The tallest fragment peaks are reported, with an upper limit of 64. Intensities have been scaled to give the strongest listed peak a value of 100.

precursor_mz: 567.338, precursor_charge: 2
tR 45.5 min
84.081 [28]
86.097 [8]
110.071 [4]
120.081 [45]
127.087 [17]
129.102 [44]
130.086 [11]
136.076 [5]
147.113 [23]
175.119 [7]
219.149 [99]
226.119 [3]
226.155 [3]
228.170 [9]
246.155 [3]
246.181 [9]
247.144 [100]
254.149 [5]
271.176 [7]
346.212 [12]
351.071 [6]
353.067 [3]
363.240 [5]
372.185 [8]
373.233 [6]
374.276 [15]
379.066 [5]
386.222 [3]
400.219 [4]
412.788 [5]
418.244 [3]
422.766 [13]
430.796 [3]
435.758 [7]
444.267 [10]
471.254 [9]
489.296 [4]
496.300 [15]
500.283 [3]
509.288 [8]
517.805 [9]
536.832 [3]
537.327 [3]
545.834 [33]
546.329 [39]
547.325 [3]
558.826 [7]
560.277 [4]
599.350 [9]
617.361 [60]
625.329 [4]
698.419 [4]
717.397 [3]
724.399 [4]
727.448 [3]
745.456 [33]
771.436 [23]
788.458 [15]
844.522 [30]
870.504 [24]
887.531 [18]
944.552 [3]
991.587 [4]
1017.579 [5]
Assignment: VFVK[+43.0058]AGDKVK - 90%
Modifications: carbamylation on K4; Elemental formula: C52H88N14O14; Matched intensity: 71%; Backbone bonds with an ion: 8 of 9; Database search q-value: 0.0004; Protein match: Methylcrotonoyl-CoA carboxylase subunit alpha, mitochondrial (MCCC1, Q96RQ3); Position in protein: 660-669; Observed mass: 1132.661 Da; Residues whose order the peaks leave open: G6-D7
Peaks accounted for:
* 247.144 = b2+
* 219.149 = a2+
* 617.361 = y6+
* 120.081 = F immonium
* 129.102 = y1-H2O+
* 546.329 = y5+
* 84.081 = K-NH3 immonium
* 870.504 = y8-NH3+
* 771.436 = y7-NH3+
* 147.113 = y1+
* 887.531 = y8+
* 374.276 = y3+
* 788.458 = y7+
* 346.212 = b3+
* 130.086 = y1-NH3+
* 444.267 = y8++
* 517.805 = y9++
* 246.181 = y2+
* 599.350 = y6-H2O+
* 228.170 = y2-H2O+
* 509.288 = y9-NH3++
* 372.185 = b7-NH3++
* 435.758 = y8-NH3++
* 558.826 = p-NH3++
* 271.176 = internal-VK[+43.0058]
* 1017.579 = y9-NH3+
* 400.219 = internal-GDKV
* 500.283 = b4-NH3+
* 386.222 = y7-NH3++
* 418.244 = internal-FVK[+43.0058]

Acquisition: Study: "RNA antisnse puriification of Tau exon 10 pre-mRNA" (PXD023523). The sample derives from Homo sapiens. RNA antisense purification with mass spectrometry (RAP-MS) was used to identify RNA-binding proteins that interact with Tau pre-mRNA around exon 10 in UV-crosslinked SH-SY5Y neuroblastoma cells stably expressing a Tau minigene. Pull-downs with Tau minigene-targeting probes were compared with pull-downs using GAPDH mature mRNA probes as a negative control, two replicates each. The sample: strain: SH-SY5Y; material: cells; genotype: stably expressing Tau minigene; treatment: Tau minigene pre-mRNA probe pull-down; extract: RNA antisense purification after UV crosslinking. Proteins were cut into peptides with trypsin. For these measurements the instrument was Q Exactive HF and fragmentation was done by HCD.